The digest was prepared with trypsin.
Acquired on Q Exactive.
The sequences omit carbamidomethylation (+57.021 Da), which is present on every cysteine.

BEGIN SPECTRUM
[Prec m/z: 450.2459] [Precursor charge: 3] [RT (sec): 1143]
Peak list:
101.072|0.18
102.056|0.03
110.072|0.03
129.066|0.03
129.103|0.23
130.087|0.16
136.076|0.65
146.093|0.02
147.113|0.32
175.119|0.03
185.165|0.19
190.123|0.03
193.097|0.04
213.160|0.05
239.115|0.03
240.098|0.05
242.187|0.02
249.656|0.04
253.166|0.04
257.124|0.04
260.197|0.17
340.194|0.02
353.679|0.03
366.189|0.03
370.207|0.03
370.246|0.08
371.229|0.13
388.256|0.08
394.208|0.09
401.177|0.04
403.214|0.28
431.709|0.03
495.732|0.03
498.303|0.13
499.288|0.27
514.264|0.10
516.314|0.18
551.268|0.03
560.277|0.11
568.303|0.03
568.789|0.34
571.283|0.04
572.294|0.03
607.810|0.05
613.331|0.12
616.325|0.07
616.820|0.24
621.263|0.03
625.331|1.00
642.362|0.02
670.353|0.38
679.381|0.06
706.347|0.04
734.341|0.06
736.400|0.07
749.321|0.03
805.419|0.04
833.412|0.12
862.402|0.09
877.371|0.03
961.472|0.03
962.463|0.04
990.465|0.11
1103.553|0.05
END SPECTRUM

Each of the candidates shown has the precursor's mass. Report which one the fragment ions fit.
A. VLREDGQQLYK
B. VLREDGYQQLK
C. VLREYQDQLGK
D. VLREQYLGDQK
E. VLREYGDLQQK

VLREDGYQQLK, choice B. Matched ions (b and y): 11 for A, 16 for B, 6 for C, 6 for D and 9 for E.

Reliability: 0.99
Marked peaks: 625.331 is y10++, 136.076 is Y immonium, 670.353 is b6, 568.789 is y9++, 147.113 is y1, 499.288 is y4-NH3, 616.820 is y10-NH3++, 129.103 is y1-H2O, 185.165 is a2, 516.314 is y4, 101.072 is Q immonium, 260.197 is y2, 130.087 is y1-NH3, 498.303 is b4, 371.229 is y3-NH3, 833.412 is b7, 613.331 is b5, 560.277 is y9-NH3++, 514.264 is internal LRED, 370.246 is y3-H2O, 388.256 is y3, 616.325 is y10-H2O++, 736.400 is y6, 679.381 is y5, 213.160 is b2, 401.177 is internal RED, 805.419 is a7, 257.124 is internal QQ, 962.463 is y8-H2O, 249.656 is b4++, 961.472 is b8, 102.056 is E immonium, 370.207 is internal QQL, 642.362 is a6, 340.194 is y5++, 242.187 is y2-H2O